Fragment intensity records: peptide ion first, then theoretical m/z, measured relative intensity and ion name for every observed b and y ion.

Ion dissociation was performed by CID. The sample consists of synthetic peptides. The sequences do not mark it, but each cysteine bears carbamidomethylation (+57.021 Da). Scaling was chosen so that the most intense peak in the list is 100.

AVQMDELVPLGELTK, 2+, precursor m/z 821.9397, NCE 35
m/z=757.4454 | I=100 | annotation=y7
m/z=886.4339 | I=55 | annotation=b8
m/z=856.5139 | I=26 | annotation=y8
m/z=787.3655 | I=22 | annotation=b7
m/z=736.8869 | I=10 | annotation=y13 2+
m/z=969.5979 | I=7 | annotation=y9
m/z=674.2814 | I=6 | annotation=b6
m/z=1213.6675 | I=6 | annotation=y11
m/z=1344.7079 | I=5 | annotation=y12
m/z=1098.6405 | I=4 | annotation=y10
m/z=547.3086 | I=4 | annotation=y5
m/z=1096.5707 | I=3 | annotation=b10
m/z=1496.7665 | I=2 | annotation=b14
m/z=299.1714 | I=2 | annotation=b3
m/z=545.2388 | I=2 | annotation=b5
m/z=1282.6348 | I=2 | annotation=b12
m/z=361.2445 | I=2 | annotation=y3
m/z=660.3926 | I=1 | annotation=y6
m/z=490.2871 | I=1 | annotation=y4
m/z=430.2119 | I=1 | annotation=b4
m/z=786.4211 | I=1 | annotation=y14 2+
m/z=1395.7189 | I=1 | annotation=b13
m/z=1153.5922 | I=1 | annotation=b11
m/z=379.2263 | I=1 | annotation=y7 2+
m/z=248.1605 | I=1 | annotation=y2
m/z=607.3373 | I=1 | annotation=y11 2+
m/z=1472.7665 | I=1 | annotation=y13
m/z=983.4866 | I=1 | annotation=b9
m/z=485.3026 | I=1 | annotation=y9 2+

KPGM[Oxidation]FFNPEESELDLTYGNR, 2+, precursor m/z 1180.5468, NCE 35
m/z=1522.6882 | I=100 | annotation=b13
m/z=1522.7020 | I=100 | annotation=y13
m/z=723.3784 | I=82 | annotation=y6
m/z=1116.4993 | I=51 | annotation=y19 2+
m/z=1637.7152 | I=43 | annotation=b14
m/z=1167.5641 | I=31 | annotation=y10
m/z=1636.7449 | I=27 | annotation=y14
m/z=838.3916 | I=26 | annotation=b7
m/z=838.4053 | I=26 | annotation=y7
m/z=1067.9729 | I=21 | annotation=y18 2+
m/z=1296.6067 | I=21 | annotation=y11
m/z=951.4894 | I=18 | annotation=y8
m/z=1036.4695 | I=17 | annotation=b18 2+
m/z=610.2944 | I=15 | annotation=y5
m/z=724.3487 | I=13 | annotation=b6
m/z=1783.8134 | I=12 | annotation=y15
m/z=1080.5320 | I=10 | annotation=y9
m/z=1425.6492 | I=7 | annotation=y12
m/z=1930.8817 | I=6 | annotation=y16
m/z=509.2467 | I=6 | annotation=y4
m/z=1064.4869 | I=6 | annotation=b9
m/z=1193.5295 | I=5 | annotation=b10
m/z=1409.6042 | I=5 | annotation=b12
m/z=1750.7993 | I=4 | annotation=b15
m/z=935.4444 | I=3 | annotation=b8
m/z=1039.4622 | I=3 | annotation=y17 2+
m/z=705.3057 | I=3 | annotation=b12 2+
m/z=1280.5616 | I=3 | annotation=b11
m/z=577.2803 | I=3 | annotation=b5
m/z=346.1833 | I=2 | annotation=y3
m/z=1851.8469 | I=2 | annotation=b16
m/z=761.8478 | I=2 | annotation=b13 2+
m/z=761.8546 | I=2 | annotation=y13 2+
m/z=819.3613 | I=1 | annotation=b14 2+
m/z=713.3282 | I=1 | annotation=y12 2+
m/z=1007.9588 | I=1 | annotation=b17 2+
m/z=640.7844 | I=1 | annotation=b11 2+
m/z=875.9033 | I=1 | annotation=b15 2+
m/z=430.2119 | I=1 | annotation=b4
m/z=597.2684 | I=1 | annotation=b10 2+
m/z=892.4103 | I=1 | annotation=y15 2+
m/z=926.4271 | I=1 | annotation=b16 2+

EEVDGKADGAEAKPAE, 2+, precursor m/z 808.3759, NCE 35
m/z=1300.6016 | I=100 | annotation=b13
m/z=316.1503 | I=63 | annotation=y3
m/z=679.3333 | I=57 | annotation=y14 2+
m/z=772.3835 | I=53 | annotation=y8
m/z=572.2856 | I=52 | annotation=y12 2+
m/z=958.4476 | I=46 | annotation=y10
m/z=1143.5641 | I=39 | annotation=y12
m/z=515.2824 | I=38 | annotation=y5
m/z=629.7991 | I=34 | annotation=y13 2+
m/z=844.3683 | I=33 | annotation=b8
m/z=743.8546 | I=30 | annotation=y15 2+
m/z=1101.4695 | I=29 | annotation=b11
m/z=887.4105 | I=26 | annotation=y9
m/z=1172.5066 | I=26 | annotation=b12
m/z=444.2089 | I=19 | annotation=y9 2+
m/z=444.2453 | I=19 | annotation=y4
m/z=734.8494 | I=16 | annotation=b15 2+
m/z=1258.5909 | I=15 | annotation=y13
m/z=729.3414 | I=12 | annotation=b7
m/z=644.3250 | I=11 | annotation=y6
m/z=972.4269 | I=8 | annotation=b10
m/z=473.1878 | I=6 | annotation=b4
m/z=658.3043 | I=6 | annotation=b6
m/z=699.3308 | I=6 | annotation=b14 2+
m/z=715.3621 | I=6 | annotation=y7
m/z=1086.5426 | I=6 | annotation=y11
m/z=543.7749 | I=3 | annotation=y11 2+
m/z=259.0925 | I=3 | annotation=b2
m/z=1357.6594 | I=2 | annotation=y14
m/z=901.3898 | I=2 | annotation=b9
m/z=358.1609 | I=2 | annotation=b3
m/z=530.2093 | I=2 | annotation=b5
m/z=650.8044 | I=1 | annotation=b13 2+
m/z=451.1985 | I=1 | annotation=b9 2+
m/z=551.2384 | I=1 | annotation=b11 2+

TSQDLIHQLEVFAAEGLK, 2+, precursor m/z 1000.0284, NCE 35
m/z=1341.7162 | I=100 | annotation=y12
m/z=1076.5986 | I=32 | annotation=y10
m/z=1204.6572 | I=28 | annotation=y11
m/z=963.5146 | I=24 | annotation=y9
m/z=834.4720 | I=24 | annotation=y8
m/z=735.4036 | I=24 | annotation=y7
m/z=923.4581 | I=22 | annotation=b8
m/z=1264.6532 | I=21 | annotation=b11
m/z=1165.5848 | I=18 | annotation=b10
m/z=1454.8002 | I=16 | annotation=y13
m/z=795.3995 | I=16 | annotation=b7
m/z=1411.7216 | I=15 | annotation=b12
m/z=1036.5422 | I=15 | annotation=b9
m/z=841.9229 | I=12 | annotation=b15 2+
m/z=841.9592 | I=12 | annotation=y15 2+
m/z=784.4457 | I=11 | annotation=y14 2+
m/z=926.9756 | I=11 | annotation=b17 2+
m/z=905.9885 | I=11 | annotation=y16 2+
m/z=1482.7587 | I=11 | annotation=b13
m/z=870.4336 | I=10 | annotation=b16 2+
m/z=671.3617 | I=8 | annotation=y12 2+
m/z=517.2980 | I=8 | annotation=y5
m/z=1682.8384 | I=7 | annotation=b15
m/z=1682.9113 | I=7 | annotation=y15
m/z=588.3351 | I=7 | annotation=y6
m/z=658.3406 | I=6 | annotation=b6
m/z=777.4016 | I=6 | annotation=b14 2+
m/z=727.9037 | I=6 | annotation=y13 2+
m/z=1553.7958 | I=6 | annotation=b14
m/z=949.5045 | I=6 | annotation=y17 2+
m/z=545.2566 | I=5 | annotation=b5
m/z=1567.8843 | I=5 | annotation=y14
m/z=446.2609 | I=3 | annotation=y4
m/z=706.3644 | I=3 | annotation=b12 2+
m/z=538.8030 | I=3 | annotation=y10 2+
m/z=1852.9440 | I=3 | annotation=b17
m/z=583.2960 | I=2 | annotation=b10 2+
m/z=432.1725 | I=2 | annotation=b4
m/z=317.1456 | I=2 | annotation=b3
m/z=317.2183 | I=2 | annotation=y3
m/z=1739.8599 | I=2 | annotation=b16
m/z=1898.0018 | I=1 | annotation=y17
m/z=482.2609 | I=1 | annotation=y9 2+

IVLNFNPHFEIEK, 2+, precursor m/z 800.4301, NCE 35
m/z=694.3539 | I=100 | annotation=y11 2+
m/z=899.4622 | I=70 | annotation=y7
m/z=1013.5051 | I=38 | annotation=y8
m/z=1160.5735 | I=26 | annotation=y9
m/z=701.3981 | I=20 | annotation=b6
m/z=665.3505 | I=18 | annotation=y5
m/z=1274.6165 | I=17 | annotation=y10
m/z=1082.5781 | I=17 | annotation=b9
m/z=727.3774 | I=16 | annotation=b12 2+
m/z=518.2820 | I=16 | annotation=y4
m/z=743.8881 | I=15 | annotation=y12 2+
m/z=587.3552 | I=14 | annotation=b5
m/z=935.5098 | I=14 | annotation=b8
m/z=637.8118 | I=14 | annotation=y10 2+
m/z=1211.6207 | I=14 | annotation=b10
m/z=389.2395 | I=13 | annotation=y3
m/z=1324.7048 | I=13 | annotation=b11
m/z=1453.7474 | I=11 | annotation=b12
m/z=1387.7004 | I=9 | annotation=y11
m/z=580.7904 | I=9 | annotation=y9 2+
m/z=440.2867 | I=7 | annotation=b4
m/z=662.8561 | I=5 | annotation=b11 2+
m/z=276.1554 | I=5 | annotation=y2
m/z=606.3140 | I=5 | annotation=b10 2+
m/z=326.2438 | I=4 | annotation=b3
m/z=507.2562 | I=3 | annotation=y8 2+
m/z=401.7083 | I=2 | annotation=y6 2+
m/z=450.2347 | I=2 | annotation=y7 2+
m/z=468.2585 | I=2 | annotation=b8 2+

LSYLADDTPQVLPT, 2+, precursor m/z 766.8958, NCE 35
m/z=1316.6732 | I=100 | annotation=b12
m/z=1203.5892 | I=35 | annotation=b11
m/z=654.3821 | I=22 | annotation=y6
m/z=330.2024 | I=16 | annotation=y3
m/z=879.4094 | I=14 | annotation=b8
m/z=985.4836 | I=10 | annotation=y9
m/z=1056.5208 | I=8 | annotation=y10
m/z=217.1183 | I=8 | annotation=y2
m/z=477.2708 | I=8 | annotation=b4
m/z=755.4298 | I=7 | annotation=y7
m/z=663.3348 | I=7 | annotation=b6
m/z=548.3079 | I=6 | annotation=b5
m/z=778.3618 | I=4 | annotation=b7
m/z=1104.5208 | I=4 | annotation=b10
m/z=1169.6049 | I=4 | annotation=y11
m/z=870.4567 | I=4 | annotation=y8
m/z=364.1867 | I=1 | annotation=b3
m/z=557.3293 | I=1 | annotation=y5
m/z=429.2708 | I=1 | annotation=y4
m/z=976.4622 | I=1 | annotation=b9
m/z=1413.7261 | I=1 | annotation=b13

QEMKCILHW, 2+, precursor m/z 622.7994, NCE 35
m/z=520.7545 | I=100 | annotation=b8 2+
m/z=342.1561 | I=43 | annotation=y2
m/z=987.4903 | I=30 | annotation=y7
m/z=728.3549 | I=25 | annotation=y5
m/z=494.2488 | I=25 | annotation=y7 2+
m/z=903.4427 | I=20 | annotation=b7
m/z=455.2401 | I=17 | annotation=y3
m/z=568.3242 | I=14 | annotation=y4
m/z=856.4498 | I=12 | annotation=y6
m/z=205.0972 | I=12 | annotation=y1
m/z=558.7701 | I=11 | annotation=y8 2+
m/z=1040.5016 | I=10 | annotation=b8
m/z=517.2439 | I=9 | annotation=b4
m/z=258.1085 | I=9 | annotation=b2
m/z=790.3586 | I=9 | annotation=b6
m/z=389.1489 | I=8 | annotation=b3
m/z=428.7285 | I=7 | annotation=y6 2+
m/z=452.2250 | I=4 | annotation=b7 2+
m/z=259.1256 | I=2 | annotation=b4 2+
m/z=339.1409 | I=2 | annotation=b5 2+
m/z=677.2745 | I=2 | annotation=b5
m/z=1116.5328 | I=1 | annotation=y8

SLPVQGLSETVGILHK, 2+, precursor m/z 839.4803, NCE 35
m/z=739.4223 | I=100 | annotation=y14 2+
m/z=1153.6576 | I=16 | annotation=y11
m/z=983.5520 | I=13 | annotation=y9
m/z=1281.7048 | I=8 | annotation=b13
m/z=1281.7162 | I=8 | annotation=y12
m/z=567.3613 | I=7 | annotation=y5
m/z=666.4297 | I=5 | annotation=y6
m/z=397.2445 | I=5 | annotation=b4
m/z=397.2558 | I=5 | annotation=y3
m/z=767.4774 | I=4 | annotation=y7
m/z=896.5200 | I=4 | annotation=y8
m/z=1096.6361 | I=3 | annotation=y10
m/z=641.3617 | I=3 | annotation=y12 2+
m/z=1477.8373 | I=2 | annotation=y14
m/z=510.3398 | I=2 | annotation=y4
m/z=1531.8479 | I=1 | annotation=b15
m/z=695.4086 | I=1 | annotation=b7
m/z=582.3246 | I=1 | annotation=b6
m/z=911.4833 | I=1 | annotation=b9
m/z=1111.5994 | I=1 | annotation=b11
m/z=1380.7845 | I=1 | annotation=y13
m/z=284.1717 | I=1 | annotation=y2
m/z=782.4407 | I=1 | annotation=b8
m/z=795.9643 | I=1 | annotation=y15 2+
m/z=1168.6208 | I=1 | annotation=b12
m/z=525.3031 | I=1 | annotation=b5
m/z=1394.7889 | I=1 | annotation=b14
m/z=766.4276 | I=1 | annotation=b15 2+
m/z=1012.5309 | I=1 | annotation=b10
m/z=298.1761 | I=1 | annotation=b3
m/z=492.2797 | I=1 | annotation=y9 2+
m/z=577.3324 | I=1 | annotation=y11 2+
m/z=548.8217 | I=1 | annotation=y10 2+

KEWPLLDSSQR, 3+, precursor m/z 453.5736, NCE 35
m/z=441.7396 | I=100 | annotation=b7 2+
m/z=444.2242 | I=57 | annotation=b3
m/z=384.2262 | I=51 | annotation=b6 2+
m/z=592.2686 | I=47 | annotation=y5
m/z=654.3610 | I=46 | annotation=b5
m/z=327.6841 | I=23 | annotation=b5 2+
m/z=477.2416 | I=20 | annotation=y4
m/z=541.2769 | I=18 | annotation=b4
m/z=353.1799 | I=18 | annotation=y6 2+
m/z=390.2096 | I=15 | annotation=y3
m/z=485.2556 | I=15 | annotation=b8 2+
m/z=705.3526 | I=14 | annotation=y6
m/z=296.6379 | I=13 | annotation=y5 2+
m/z=767.4450 | I=12 | annotation=b6
m/z=303.1775 | I=12 | annotation=y2
m/z=175.1190 | I=10 | annotation=y1
m/z=615.8093 | I=10 | annotation=y10 2+
m/z=271.1421 | I=6 | annotation=b4 2+
m/z=528.7717 | I=6 | annotation=b9 2+
m/z=458.2484 | I=5 | annotation=y8 2+
m/z=551.2880 | I=4 | annotation=y9 2+
m/z=239.1244 | I=3 | annotation=y4 2+
m/z=882.4720 | I=2 | annotation=b7
m/z=258.1448 | I=2 | annotation=b2
m/z=222.6157 | I=1 | annotation=b3 2+
m/z=818.4366 | I=1 | annotation=y7
m/z=152.0924 | I=1 | annotation=y2 2+
m/z=915.4894 | I=1 | annotation=y8
m/z=969.5040 | I=1 | annotation=b8